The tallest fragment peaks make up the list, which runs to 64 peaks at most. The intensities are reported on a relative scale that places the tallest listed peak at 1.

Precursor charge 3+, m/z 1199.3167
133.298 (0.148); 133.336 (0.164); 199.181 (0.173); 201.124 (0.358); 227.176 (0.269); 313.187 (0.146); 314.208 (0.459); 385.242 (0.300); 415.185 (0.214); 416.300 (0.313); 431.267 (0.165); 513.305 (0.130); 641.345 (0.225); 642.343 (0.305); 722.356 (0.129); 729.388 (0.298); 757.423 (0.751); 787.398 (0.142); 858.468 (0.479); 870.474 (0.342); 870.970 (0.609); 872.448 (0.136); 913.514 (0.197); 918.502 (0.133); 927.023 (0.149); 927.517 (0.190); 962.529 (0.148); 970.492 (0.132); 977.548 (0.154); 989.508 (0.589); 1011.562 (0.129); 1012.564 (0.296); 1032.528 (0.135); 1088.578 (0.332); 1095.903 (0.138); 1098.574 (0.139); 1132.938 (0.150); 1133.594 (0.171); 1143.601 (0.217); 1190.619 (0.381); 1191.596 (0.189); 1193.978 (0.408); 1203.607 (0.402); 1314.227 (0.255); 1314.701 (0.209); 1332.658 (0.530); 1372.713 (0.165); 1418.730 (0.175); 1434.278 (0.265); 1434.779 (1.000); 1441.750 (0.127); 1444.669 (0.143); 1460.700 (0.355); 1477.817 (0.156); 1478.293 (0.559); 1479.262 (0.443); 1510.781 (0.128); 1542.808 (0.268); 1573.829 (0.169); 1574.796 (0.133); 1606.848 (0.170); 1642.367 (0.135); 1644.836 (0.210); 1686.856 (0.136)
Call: SLLAQESPGSPFKVINALVALQEDVMTPEDKIR, 0.90
PTMs: none; Formula: C159H263N41O51S; Calculated monoisotopic mass: 3594.8967 Da; Precursor error: +8.8 ppm; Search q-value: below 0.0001; Protein match: Peptidoglycan glycosyltransferase (Celly_0779, F0RCD4); Protein positions: 298-330; Precursor neutral mass: 3594.928 Da
Matched peaks: y3 +KIR (416.300); y6 +PED (757.423); y7 +T (858.468); y8 +M (989.508); y9 +V (1088.578); y10 +D (1203.607); y11 +E (1332.658); y12 +Q (1460.700); y13²⁺ +L (787.398); y14 +A (1644.836); y15²⁺ +V (872.448); y26²⁺ (1434.278); b2 +SL (201.124); b3 +L (314.208); b4 +A (385.242); b5 +Q (513.305); b6 +E (642.343); b7 +S (729.388); b10 +PGS (970.492); b14 (1441.750); b17²⁺ +INA (870.474); b18²⁺ +L (927.023); y12-NH3²⁺ (722.356); b18-NH3²⁺ (918.502); internal-LL-CO (199.181); internal-LL (227.176); internal-LAQ (313.187); b17²⁺ iso1 (870.970)

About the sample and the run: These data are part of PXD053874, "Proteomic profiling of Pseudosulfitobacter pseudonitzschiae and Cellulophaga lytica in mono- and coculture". The study covers Cellulophaga lytica and Pseudosulfitobacter pseudonitzschiae. The sample: material: cells from agar colonies; medium: RMAR agar (1.2% agar). Protein digestion was performed with trypsin. Spectra were acquired by HCD fragmentation; the instrument was Orbitrap Exploris 480.